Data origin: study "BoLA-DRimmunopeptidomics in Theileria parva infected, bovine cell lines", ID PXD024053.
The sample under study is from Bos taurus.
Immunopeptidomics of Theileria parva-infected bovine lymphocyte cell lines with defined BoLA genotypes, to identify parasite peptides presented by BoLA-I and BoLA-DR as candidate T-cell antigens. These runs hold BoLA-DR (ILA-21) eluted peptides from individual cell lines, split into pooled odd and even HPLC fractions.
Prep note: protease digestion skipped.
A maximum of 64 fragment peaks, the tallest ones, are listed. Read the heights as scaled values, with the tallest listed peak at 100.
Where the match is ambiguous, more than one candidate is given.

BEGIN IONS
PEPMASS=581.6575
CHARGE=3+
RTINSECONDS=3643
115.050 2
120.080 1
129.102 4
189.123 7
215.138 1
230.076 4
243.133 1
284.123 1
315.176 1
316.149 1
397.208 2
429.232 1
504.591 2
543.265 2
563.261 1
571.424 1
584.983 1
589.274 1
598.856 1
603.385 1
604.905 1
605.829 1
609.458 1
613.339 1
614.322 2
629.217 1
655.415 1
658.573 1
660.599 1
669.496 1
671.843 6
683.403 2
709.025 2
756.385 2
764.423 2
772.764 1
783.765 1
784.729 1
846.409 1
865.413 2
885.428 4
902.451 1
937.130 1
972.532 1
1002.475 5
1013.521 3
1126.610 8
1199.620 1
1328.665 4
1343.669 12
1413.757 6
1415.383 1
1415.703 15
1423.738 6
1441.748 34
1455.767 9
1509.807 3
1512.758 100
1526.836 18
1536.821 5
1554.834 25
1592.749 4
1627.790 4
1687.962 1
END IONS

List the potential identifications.
LEEERDLKITDVIIG - secure, 99%

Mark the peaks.
1441.748 (b12+), 1554.834 (b13+), 1526.836 (a13+), 1126.610 (b9+), 189.123 (y2+), 671.843 (b11++), 1413.757 (a12+), 1423.738 (b12-H2O+), 1536.821 (b13-H2O+), 885.428 (b7+), 1013.521 (b8+), 429.232 (int(ITDV)), 243.133 (b2+), 316.149 (int(TDV)), 215.138 (a2+)

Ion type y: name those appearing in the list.
y2.

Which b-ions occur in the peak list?
b2, b7, b8, b9, b11, b12 and b13.

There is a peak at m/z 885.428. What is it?
Assignment for m/z 885.428: b7+, i.e. the first 7 residues (LEEERDL), charge 1+.

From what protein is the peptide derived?
Myosin-9 (MYH9, F1MQ37), residues 771 to 785.